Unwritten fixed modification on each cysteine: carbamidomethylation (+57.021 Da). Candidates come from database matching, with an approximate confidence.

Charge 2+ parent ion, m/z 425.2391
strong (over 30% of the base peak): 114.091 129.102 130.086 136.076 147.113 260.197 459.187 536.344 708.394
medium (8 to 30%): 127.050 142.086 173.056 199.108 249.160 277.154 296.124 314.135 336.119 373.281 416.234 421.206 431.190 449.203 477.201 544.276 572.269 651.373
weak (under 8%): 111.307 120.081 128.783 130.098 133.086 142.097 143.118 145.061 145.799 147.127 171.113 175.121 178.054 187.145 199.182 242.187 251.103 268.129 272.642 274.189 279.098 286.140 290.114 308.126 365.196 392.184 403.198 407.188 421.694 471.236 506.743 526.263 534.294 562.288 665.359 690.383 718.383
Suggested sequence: [Formyl]-IGDYILK (85%) or another sequence or form (15%)
Mods: formylation on the N-terminus
Share of listed intensity explained: 84%
Bonds covered: 6 of 6
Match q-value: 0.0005
From protein: Cytochrome b-c1 complex subunit 7, mitochondrial (QCR7, P00128)
Location: 11-17
Species: Saccharomyces cerevisiae
Measured neutral mass: 848.464 Da
Stretches of unproven order: none
Peaks accounted for:
  114.091 a1
  129.102 y1-H2O
  130.086 y1-NH3
  136.076 immonium Y
  142.086 b1
  145.061 int(GD-CO)
  147.113 y1
  171.113 a2
  173.056 int(GD)
  199.108 b2
  242.187 y2-H2O
  249.160 int(YI-CO)
  251.103 int(DY-CO)
  260.197 y2
  277.154 int(YI)
  279.098 int(DY)
  286.140 a3
  296.124 b3-H2O
  314.135 b3
  336.119 int(GDY)
  373.281 y3
  392.184 int(DYI)
  416.234 p-H2O 2+
  449.203 a4
  459.187 b4-H2O
  477.201 b4
  536.344 y4
  572.269 b5-H2O
  651.373 y5
  690.383 y6-H2O
  708.394 y6

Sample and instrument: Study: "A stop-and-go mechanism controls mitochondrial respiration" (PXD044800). The sample under study is from Saccharomyces cerevisiae. The study asks how assembly of respiratory complex IV and ATP synthase (complex V) is coordinated in yeast mitochondria, identifying the protein Mra1 as a brake on complex IV assembly. Mitochondria from wild-type and knockout yeast were analysed by complexome profiling (blue-native gel slices) and by differential label-free proteomics of triplicate mitochondrial preparations. Recorded for this sample: material: mitochondria. Proteins were proteolysed with trypsin. Recorded on Orbitrap Exploris 480.